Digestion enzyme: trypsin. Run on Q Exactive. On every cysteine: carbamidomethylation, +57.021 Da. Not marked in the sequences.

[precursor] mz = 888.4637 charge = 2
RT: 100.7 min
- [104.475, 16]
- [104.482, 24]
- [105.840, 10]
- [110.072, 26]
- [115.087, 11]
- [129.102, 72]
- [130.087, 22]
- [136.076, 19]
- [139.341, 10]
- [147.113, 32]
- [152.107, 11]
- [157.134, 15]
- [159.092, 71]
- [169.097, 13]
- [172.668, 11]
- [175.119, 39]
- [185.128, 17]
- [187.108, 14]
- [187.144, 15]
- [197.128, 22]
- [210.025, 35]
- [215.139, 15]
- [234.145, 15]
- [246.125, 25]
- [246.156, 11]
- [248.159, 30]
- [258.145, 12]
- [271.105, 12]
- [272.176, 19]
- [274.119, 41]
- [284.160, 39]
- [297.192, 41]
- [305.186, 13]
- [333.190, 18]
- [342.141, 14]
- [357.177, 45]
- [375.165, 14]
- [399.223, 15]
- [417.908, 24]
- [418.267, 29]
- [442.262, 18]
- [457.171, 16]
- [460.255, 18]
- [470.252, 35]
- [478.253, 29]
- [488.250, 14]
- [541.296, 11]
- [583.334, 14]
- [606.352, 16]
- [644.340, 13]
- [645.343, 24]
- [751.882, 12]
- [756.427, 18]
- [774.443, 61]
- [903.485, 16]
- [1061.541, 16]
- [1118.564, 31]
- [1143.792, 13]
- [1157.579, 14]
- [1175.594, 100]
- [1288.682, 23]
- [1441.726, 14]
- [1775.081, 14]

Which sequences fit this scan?
LTSWLGGSAEPAKTETK (very strong)

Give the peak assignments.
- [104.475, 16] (n/a)
- [104.482, 24] (n/a)
- [105.840, 10] (n/a)
- [110.072, 26] (n/a)
- [115.087, 11] (n/a)
- [129.102, 72] (y1-H2O)
- [130.087, 22] (y1-NH3)
- [136.076, 19] (n/a)
- [139.341, 10] (n/a)
- [147.113, 32] (y1)
- [152.107, 11] (n/a)
- [157.134, 15] (n/a)
- [159.092, 71] (Imm-W)
- [169.097, 13] (int(PA))
- [172.668, 11] (n/a)
- [175.119, 39] (n/a)
- [185.128, 17] (n/a)
- [187.108, 14] (n/a)
- [187.144, 15] (a2)
- [197.128, 22] (b2-H2O)
- [210.025, 35] (n/a)
- [215.139, 15] (b2)
- [234.145, 15] (n/a)
- [246.125, 25] (int(SW-CO))
- [246.156, 11] (n/a)
- [248.159, 30] (y2)
- [258.145, 12] (n/a)
- [271.105, 12] (n/a)
- [272.176, 19] (n/a)
- [274.119, 41] (int(SW))
- [284.160, 39] (b3-H2O)
- [297.192, 41] (int(PAK))
- [305.186, 13] (n/a)
- [333.190, 18] (n/a)
- [342.141, 14] (n/a)
- [357.177, 45] (n/a)
- [375.165, 14] (int(TSW))
- [399.223, 15] (n/a)
- [417.908, 24] (n/a)
- [418.267, 29] (n/a)
- [442.262, 18] (n/a)
- [457.171, 16] (n/a)
- [460.255, 18] (a4)
- [470.252, 35] (n/a)
- [478.253, 29] (y4)
- [488.250, 14] (b4)
- [541.296, 11] (n/a)
- [583.334, 14] (b5-H2O)
- [606.352, 16] (y5)
- [644.340, 13] (n/a)
- [645.343, 24] (n/a)
- [751.882, 12] (n/a)
- [756.427, 18] (y7-H2O)
- [774.443, 61] (y7)
- [903.485, 16] (y8)
- [1061.541, 16] (y10)
- [1118.564, 31] (y11)
- [1143.792, 13] (n/a)
- [1157.579, 14] (y12-H2O)
- [1175.594, 100] (y12)
- [1288.682, 23] (y13)
- [1441.726, 14] (n/a)
- [1775.081, 14] (n/a)